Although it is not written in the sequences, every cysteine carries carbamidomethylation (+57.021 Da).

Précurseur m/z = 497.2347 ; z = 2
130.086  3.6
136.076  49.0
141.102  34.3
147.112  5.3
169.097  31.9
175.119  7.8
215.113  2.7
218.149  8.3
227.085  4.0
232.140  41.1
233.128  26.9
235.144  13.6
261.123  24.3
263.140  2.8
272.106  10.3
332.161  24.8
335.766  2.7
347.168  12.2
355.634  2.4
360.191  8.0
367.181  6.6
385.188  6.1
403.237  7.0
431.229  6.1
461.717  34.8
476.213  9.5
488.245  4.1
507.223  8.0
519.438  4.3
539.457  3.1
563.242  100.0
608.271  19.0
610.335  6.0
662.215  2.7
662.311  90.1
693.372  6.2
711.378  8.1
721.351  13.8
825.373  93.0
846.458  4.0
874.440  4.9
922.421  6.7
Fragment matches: [(136.08, "imm(Y)"), (141.10, "a2+"), (169.10, "b2+"), (175.12, "y1+"), (215.11, "y2-NH3+"), (232.14, "y2+"), (233.13, "int. PY-CO"), (235.14, "int. YV-CO"), (261.12, "int. PY"), (263.14, "int. YV"), (332.16, "b3+"), (347.17, "y3+"), (360.19, "int. PYV"), (403.24, "a4+"), (431.23, "b4+"), (461.72, "y8++"), (476.21, "y4+"), (563.24, "y5+"), (662.31, "y6+"), (825.37, "y7+"), (922.42, "y8+")]
Match: APYVSEDGR (almost certain, 99%)
Elemental formula: C42H64N12O16
Precursor error: -1.5 ppm
Share of listed intensity explained: 82%
Backbone bonds with an ion: 8 of 8
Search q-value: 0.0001
Source protein: Immunoglobulin superfamily member 10 (Igsf10, Q3V1M1)
Organism: Mus musculus
Order not fixed by the main ion series: none

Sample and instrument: The sample was obtained from Mus musculus. Protease for the digest: trypsin. Measured on Q Exactive (HCD).